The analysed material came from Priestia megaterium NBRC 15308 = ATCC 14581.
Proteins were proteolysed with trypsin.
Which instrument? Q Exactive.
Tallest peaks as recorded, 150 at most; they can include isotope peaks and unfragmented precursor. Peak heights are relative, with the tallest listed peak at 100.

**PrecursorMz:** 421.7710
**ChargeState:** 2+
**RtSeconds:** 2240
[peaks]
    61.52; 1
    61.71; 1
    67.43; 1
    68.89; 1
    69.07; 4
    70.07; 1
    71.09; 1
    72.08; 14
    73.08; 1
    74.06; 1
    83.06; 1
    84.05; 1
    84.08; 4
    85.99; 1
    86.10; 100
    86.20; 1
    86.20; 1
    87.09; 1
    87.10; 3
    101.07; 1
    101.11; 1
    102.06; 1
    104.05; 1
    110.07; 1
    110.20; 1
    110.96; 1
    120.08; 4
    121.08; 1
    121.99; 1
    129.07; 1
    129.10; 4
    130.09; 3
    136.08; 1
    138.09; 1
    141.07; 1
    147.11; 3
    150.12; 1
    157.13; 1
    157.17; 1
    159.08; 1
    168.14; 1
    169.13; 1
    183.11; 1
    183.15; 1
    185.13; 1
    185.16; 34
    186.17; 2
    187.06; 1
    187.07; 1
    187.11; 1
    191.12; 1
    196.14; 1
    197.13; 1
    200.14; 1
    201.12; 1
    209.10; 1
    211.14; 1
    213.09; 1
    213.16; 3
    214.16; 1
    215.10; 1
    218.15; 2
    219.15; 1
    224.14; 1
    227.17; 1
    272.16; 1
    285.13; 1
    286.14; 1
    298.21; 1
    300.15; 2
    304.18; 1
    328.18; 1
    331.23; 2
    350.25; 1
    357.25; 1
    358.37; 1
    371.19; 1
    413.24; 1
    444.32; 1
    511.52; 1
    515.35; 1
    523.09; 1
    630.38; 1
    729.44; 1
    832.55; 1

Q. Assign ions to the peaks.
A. V immonium 72.08 | V immonium isotope 73.08 | K-NH3 immonium 84.08 | L/I immonium 86.10 | K immonium 101.11 | y1-H2O 129.10 | y1-NH3 130.09 | y1 147.11 | int(AI-CO) 157.13 | int(DA-CO) 159.08 | int(AI) 185.13 | a2 185.16 | a2 isotope 186.17 | int(DA) 187.07 | int(VD-CO) 187.11 | y2-H2O 200.14 | y2-NH3 201.12 | b2 213.16 | b2 isotope 214.16 | int(VD) 215.10 | y2 218.15 | y2 isotope 219.15 | int(IL) 227.17 | int(VDA) 286.14 | int(AIL) 298.21 | int(DAI) 300.15 | b3 328.18 | y3 331.23 | int(DAIL) 413.24 | y4 444.32 | y5 515.35 | y6 630.38 | y7 729.44

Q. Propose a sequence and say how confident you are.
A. IVDAILAK [confident]